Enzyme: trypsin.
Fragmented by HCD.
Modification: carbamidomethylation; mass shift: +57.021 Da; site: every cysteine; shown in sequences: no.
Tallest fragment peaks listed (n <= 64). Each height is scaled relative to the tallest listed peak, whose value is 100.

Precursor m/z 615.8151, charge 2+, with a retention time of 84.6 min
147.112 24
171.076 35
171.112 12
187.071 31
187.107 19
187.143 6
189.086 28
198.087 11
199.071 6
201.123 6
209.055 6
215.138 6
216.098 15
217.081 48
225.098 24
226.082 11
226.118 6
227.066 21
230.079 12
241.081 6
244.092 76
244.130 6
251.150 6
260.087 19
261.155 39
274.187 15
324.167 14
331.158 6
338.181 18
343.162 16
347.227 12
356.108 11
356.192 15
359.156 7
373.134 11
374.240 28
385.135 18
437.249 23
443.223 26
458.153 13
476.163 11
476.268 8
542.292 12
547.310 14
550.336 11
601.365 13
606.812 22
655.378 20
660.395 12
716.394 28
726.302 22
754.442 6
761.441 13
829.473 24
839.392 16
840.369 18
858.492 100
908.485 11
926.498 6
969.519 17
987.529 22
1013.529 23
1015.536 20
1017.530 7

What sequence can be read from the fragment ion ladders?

Precursor at m/z 615.8151 and 2+, hence neutral mass 1229.616 Da.

The y series goes from the C-terminus, and its starting value is water plus a proton (19.018):
y1 147.112: +128.094 = K
y3 347.227: +200.115 = perhaps L/I + S, or T + V (order unknown)
y4 476.268: +129.041 = E
y5 547.310: +71.042 = A
y6 660.395: +113.085 = L/I
y7 761.441: +101.046 = T
y8 858.492: +97.051 = P
y9 987.529: +129.037 = E
MH+ minus the last y ion: 243.09 = perhaps D + Q, or E + N, or G + W (order unknown)

b ions read from the N-terminal end; the starting point is a proton (1.007):
b2 244.092: +243.085 = perhaps D + Q, or E + N, or G + W (order unknown)
b3 373.134: +129.042 = E

The steps fix <gap 243.085>EPTLAE<gap 200.115>K, where a mass stands for residues that they leave open. L = Leu or Ile.

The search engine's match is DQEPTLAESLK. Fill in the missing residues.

243.085: DQ, 243.086 by calculation
200.115: SL, 200.116 by calculation
Its calculated mass is 1229.614 Da, and the precursor gives 1229.616.

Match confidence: secure
Peak identities: 858.492 -> y8 | 244.092 -> b2 | 147.112 -> y1 | 606.812 -> precursor-H2O^2 | 987.529 -> y9 | 227.066 -> b2-NH3 | 969.519 -> y9-H2O | 216.098 -> a2 | 547.310 -> y5 | 761.441 -> y7 | 660.395 -> y6 | 347.227 -> y3 | 356.108 -> b3-NH3 | 226.082 -> b2-H2O | 373.134 -> b3 | 476.268 -> y4